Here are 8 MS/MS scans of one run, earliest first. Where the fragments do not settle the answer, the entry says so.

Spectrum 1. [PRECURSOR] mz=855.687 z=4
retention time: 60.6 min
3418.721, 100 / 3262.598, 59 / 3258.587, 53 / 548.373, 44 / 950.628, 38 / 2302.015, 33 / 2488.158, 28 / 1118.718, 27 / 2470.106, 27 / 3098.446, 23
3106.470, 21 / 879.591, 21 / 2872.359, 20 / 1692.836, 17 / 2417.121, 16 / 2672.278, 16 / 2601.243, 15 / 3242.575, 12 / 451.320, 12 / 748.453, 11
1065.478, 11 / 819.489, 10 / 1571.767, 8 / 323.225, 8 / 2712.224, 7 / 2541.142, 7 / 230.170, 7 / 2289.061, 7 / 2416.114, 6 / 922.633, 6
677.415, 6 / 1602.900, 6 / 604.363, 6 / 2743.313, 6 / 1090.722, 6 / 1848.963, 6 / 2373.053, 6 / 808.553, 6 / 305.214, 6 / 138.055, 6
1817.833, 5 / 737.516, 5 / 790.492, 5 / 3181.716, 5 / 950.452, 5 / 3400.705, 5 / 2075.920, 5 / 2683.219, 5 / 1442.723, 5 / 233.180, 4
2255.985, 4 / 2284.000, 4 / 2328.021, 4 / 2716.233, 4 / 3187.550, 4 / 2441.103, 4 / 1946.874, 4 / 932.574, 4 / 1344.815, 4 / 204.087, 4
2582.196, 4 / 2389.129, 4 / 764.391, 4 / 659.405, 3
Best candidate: [TMTpro]-K[TMTpro]AAAPAPEEEMDEC[Carbamidomethyl]EQALAAEPK[TMTpro] plus a sodium ion in place of a proton (+21.982 Da), site not determined [90%]
Ions assigned:
y2+ 548.373
b4+ 950.628
y17+ 2302.015
b17+ 2488.158
b6+ 1118.718
y19+ 2470.106
b3+ 879.591
b21+ 2872.359
b16+ 2417.121
b19+ 2672.278
b18+ 2601.243
y1+ 451.320
y4+ 748.453
y5+ 819.489
y11+ 1571.767
y20+ 2541.142
b15+ 2289.061
a4+ 922.633
y3+ 677.415
b10+ 1602.900
b20+ 2743.313
a6+ 1090.722
b12+ 1848.963
y18+ 2373.053
b2+ 808.553
cleaved tag 305.214
y13+ 1817.833
b1+ 737.516
y15+ 2075.920
y22+ 2683.219
y10+ 1442.723
y17-H2O+ 2284.000
y14+ 1946.874
y6+ 932.574
b8+ 1344.815
a16+ 2389.129
y3-H2O+ 659.405

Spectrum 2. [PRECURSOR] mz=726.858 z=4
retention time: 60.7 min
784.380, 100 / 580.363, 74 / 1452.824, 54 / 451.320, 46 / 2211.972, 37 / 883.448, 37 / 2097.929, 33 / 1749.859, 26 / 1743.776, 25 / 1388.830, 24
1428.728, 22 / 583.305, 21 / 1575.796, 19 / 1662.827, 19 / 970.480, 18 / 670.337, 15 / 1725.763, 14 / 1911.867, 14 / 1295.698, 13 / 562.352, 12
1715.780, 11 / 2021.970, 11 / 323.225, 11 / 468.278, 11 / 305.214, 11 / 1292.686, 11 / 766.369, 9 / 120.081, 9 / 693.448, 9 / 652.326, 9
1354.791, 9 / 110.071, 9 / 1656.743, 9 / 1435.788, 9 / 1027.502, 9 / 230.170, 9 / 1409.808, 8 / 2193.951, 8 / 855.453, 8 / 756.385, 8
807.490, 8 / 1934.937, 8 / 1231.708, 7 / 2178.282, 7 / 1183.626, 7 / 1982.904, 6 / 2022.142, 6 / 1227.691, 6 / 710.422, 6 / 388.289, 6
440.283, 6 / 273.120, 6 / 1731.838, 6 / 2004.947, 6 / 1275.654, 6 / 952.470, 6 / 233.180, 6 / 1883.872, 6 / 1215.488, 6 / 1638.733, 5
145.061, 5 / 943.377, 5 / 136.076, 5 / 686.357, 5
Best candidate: no peptide assigned

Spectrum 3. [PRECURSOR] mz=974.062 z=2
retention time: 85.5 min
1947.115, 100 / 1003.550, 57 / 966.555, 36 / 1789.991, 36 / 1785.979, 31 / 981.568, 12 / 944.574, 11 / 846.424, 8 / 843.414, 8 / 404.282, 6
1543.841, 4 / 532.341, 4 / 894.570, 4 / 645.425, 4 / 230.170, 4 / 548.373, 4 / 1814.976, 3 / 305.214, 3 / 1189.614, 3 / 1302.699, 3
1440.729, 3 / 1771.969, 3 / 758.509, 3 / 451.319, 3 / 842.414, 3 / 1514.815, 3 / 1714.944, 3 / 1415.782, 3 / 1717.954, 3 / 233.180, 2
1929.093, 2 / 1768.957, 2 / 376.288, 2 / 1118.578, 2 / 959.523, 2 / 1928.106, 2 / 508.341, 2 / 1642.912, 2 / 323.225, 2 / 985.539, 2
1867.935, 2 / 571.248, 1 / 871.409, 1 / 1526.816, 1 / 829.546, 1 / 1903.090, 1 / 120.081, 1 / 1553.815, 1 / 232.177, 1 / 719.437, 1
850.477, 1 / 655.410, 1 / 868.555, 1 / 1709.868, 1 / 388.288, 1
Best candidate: [TMTpro]-VQLLADPTGAFGK[TMTpro] with a sodium ion in place of a proton (+21.982 Da); the site is not settled [90%]
From protein: Peroxiredoxin-5, mitochondrial (Prdx5, Q9R063); Taxon: Rattus norvegicus
Ions assigned:
precursor+ 1947.115
b6+ 966.555
y7+ 981.568
b1+ 404.282
y12+ 1543.841
b2+ 532.341
b3+ 645.425
cleaved tag 305.214
y9+ 1189.614
y10+ 1302.699
b4+ 758.509
y1+ 451.319
y11+ 1415.782
a1+ 376.288
y8+ 1118.578
y2+ 508.341
y12-NH3+ 1526.816
b5+ 829.546
F immonium 120.081
y3+ 655.410

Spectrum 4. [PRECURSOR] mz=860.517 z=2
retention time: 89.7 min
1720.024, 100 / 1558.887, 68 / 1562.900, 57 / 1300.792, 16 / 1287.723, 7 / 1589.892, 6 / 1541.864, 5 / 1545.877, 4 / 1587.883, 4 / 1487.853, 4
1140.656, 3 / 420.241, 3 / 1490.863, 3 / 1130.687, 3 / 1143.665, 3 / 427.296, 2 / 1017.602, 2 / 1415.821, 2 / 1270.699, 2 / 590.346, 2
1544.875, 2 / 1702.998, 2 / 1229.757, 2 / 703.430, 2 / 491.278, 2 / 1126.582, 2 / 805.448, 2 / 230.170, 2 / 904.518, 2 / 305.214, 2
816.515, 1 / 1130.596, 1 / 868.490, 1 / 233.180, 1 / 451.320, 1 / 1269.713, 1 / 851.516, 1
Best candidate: unassigned

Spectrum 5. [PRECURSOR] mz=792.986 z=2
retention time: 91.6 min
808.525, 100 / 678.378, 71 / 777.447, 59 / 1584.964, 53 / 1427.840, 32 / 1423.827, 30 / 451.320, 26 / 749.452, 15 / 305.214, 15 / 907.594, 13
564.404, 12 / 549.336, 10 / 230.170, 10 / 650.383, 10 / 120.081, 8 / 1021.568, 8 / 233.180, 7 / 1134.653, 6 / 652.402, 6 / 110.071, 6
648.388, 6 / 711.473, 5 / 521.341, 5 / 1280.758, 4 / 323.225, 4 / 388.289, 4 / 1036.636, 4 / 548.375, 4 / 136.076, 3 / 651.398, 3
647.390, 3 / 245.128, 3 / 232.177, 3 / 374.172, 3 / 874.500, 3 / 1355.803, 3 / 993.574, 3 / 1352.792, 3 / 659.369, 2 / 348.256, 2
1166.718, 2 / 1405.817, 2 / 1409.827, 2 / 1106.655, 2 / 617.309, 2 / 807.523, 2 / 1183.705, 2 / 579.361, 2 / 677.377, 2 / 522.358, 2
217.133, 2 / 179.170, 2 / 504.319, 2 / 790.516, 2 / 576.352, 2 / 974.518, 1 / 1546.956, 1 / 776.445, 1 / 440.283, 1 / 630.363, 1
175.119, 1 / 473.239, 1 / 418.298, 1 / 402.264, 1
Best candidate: [TMTpro]-PFEVPFLK[TMTpro] [99%]
Calculated mass: 1583.9572 Da; Matched intensity: 72%; Cleavages seen: 7 of 7; From protein: ADP-sugar pyrophosphatase (Nudt5, Q6AY63); Taxon: Rattus norvegicus
Ions assigned:
y4+ 808.525
b3+ 678.378
b4+ 777.447
precursor+ 1584.964
y1+ 451.320
a4+ 749.452
cleaved tag 305.214
y5+ 907.594
y2+ 564.404
b2+ 549.336
a3+ 650.383
F immonium 120.081
b6+ 1021.568
b7+ 1134.653
y3+ 711.473
a2+ 521.341
y6+ 1036.636
int(PF) 245.128
b5+ 874.500
a6+ 993.574
a7+ 1106.655
y7+ 1183.705
int(PF-CO) 217.133
y4-H2O+ 790.516
int(FEVP) 473.239
b1+ 402.264

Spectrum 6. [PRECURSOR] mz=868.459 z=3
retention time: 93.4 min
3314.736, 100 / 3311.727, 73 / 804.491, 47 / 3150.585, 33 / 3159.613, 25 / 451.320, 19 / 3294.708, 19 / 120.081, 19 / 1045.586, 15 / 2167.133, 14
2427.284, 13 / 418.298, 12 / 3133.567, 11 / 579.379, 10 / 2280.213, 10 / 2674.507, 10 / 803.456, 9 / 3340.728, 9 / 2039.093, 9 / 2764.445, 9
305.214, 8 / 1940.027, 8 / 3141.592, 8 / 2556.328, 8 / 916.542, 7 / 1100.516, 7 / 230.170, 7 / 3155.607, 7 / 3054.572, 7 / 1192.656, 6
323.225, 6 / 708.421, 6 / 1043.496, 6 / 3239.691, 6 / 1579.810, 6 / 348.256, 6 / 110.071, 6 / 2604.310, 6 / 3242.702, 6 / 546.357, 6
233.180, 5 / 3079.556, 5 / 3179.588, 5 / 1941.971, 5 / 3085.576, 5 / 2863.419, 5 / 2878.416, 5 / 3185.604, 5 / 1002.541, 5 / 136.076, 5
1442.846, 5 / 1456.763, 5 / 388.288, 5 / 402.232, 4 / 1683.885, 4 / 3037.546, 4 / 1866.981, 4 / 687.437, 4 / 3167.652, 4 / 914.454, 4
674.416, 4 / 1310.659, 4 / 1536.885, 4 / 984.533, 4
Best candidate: [TMTpro]-LSS[Phospho]IEEGPLFDQVPQQK[TMTpro] [55%]; or [TMTpro]-LS[Phospho]SIEEGPLFDQVPQQK[TMTpro] [40%]
Too few site-determining ions to place the modification firmly.
From protein: Microtubule-associated protein (Map4, A0A8I5ZRQ1); Taxon: Rattus norvegicus
Ions assigned (top candidate):
y4+ 804.491
y1+ 451.320
F immonium 120.081
b1+ 418.298
y2+ 579.379
cleaved tag 305.214
b7+ 1100.516
b6+ 1043.496
b7-H3PO4+ 1002.541
b4-H3PO4+ 687.437
b5+ 914.454
b9+ 1310.659

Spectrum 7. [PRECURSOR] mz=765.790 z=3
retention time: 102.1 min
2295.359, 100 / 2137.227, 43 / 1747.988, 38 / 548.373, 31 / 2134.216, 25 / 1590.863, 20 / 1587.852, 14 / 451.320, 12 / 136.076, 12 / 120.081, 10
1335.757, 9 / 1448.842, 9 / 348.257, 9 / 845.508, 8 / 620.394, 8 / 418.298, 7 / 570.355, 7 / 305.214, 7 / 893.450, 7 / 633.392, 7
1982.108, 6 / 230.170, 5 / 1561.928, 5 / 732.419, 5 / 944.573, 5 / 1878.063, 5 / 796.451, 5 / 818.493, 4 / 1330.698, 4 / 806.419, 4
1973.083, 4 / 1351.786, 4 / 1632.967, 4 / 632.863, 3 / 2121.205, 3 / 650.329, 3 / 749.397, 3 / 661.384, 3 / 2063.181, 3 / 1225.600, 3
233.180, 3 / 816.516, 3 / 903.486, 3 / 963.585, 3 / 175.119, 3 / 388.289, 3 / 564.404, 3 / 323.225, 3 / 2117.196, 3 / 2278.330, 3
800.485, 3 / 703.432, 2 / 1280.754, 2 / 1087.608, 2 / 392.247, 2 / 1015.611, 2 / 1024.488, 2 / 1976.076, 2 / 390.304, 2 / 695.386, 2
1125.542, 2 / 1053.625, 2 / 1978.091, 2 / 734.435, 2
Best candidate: unidentified

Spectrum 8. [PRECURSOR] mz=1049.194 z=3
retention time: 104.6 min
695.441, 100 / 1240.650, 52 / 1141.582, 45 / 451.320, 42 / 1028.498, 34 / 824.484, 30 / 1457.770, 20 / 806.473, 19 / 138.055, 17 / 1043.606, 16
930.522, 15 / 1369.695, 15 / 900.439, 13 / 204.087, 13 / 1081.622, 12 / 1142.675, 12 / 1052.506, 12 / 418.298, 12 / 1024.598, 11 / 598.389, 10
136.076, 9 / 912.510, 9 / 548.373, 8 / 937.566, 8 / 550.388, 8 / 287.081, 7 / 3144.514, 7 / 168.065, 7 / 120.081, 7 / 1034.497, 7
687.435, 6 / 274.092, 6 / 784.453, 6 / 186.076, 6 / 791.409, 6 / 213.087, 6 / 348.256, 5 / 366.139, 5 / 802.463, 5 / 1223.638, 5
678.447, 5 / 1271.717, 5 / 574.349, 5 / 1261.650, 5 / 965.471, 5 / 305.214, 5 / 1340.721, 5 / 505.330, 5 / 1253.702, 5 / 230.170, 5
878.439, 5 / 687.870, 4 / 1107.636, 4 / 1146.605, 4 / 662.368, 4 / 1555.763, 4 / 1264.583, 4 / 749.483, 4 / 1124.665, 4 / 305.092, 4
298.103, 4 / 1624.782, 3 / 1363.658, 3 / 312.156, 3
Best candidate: [TMTpro]-ISS[Phospho]LDQLVEGESYVC[Carbamidomethyl]GSIEPFK[TMTpro] [95%]
Calculated mass: 3144.5587 Da; Matched intensity: 73%; Cleavages seen: 16 of 21
Ions assigned:
y3+ 695.441
b8+ 1240.650
b7+ 1141.582
y1+ 451.320
b6+ 1028.498
y4+ 824.484
b11-H3PO4+ 1457.770
y4-H2O+ 806.473
b7-H3PO4+ 1043.606
b6-H3PO4+ 930.522
b9+ 1369.695
b5+ 900.439
y7+ 1081.622
b8-H3PO4+ 1142.675
b1+ 418.298
y6+ 1024.598
y2+ 598.389
Y immonium 136.076
y5+ 937.566
int(C[Carbamidomethyl]GS-H2O) 287.081
F immonium 120.081
b4-H3PO4+ 687.435
b5-H3PO4+ 802.463
b9-H3PO4+ 1271.717
b3-H3PO4+ 574.349
cleaved tag 305.214
y9+ 1340.721
b2+ 505.330
b11+ 1555.763
int(C[Carbamidomethyl]GS) 305.092
b12-H2O+ 1624.782

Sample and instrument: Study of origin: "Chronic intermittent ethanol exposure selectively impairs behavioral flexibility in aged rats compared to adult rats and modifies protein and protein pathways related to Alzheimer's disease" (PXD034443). Derived from Rattus norvegicus. Recorded for this sample: material: hippocampus; time: aged (70 weeks old at start); tmt mix: ethanol gavage and water gavage rats; fraction: 18. For digestion, trypsin was used. Spectra from Q Exactive HF.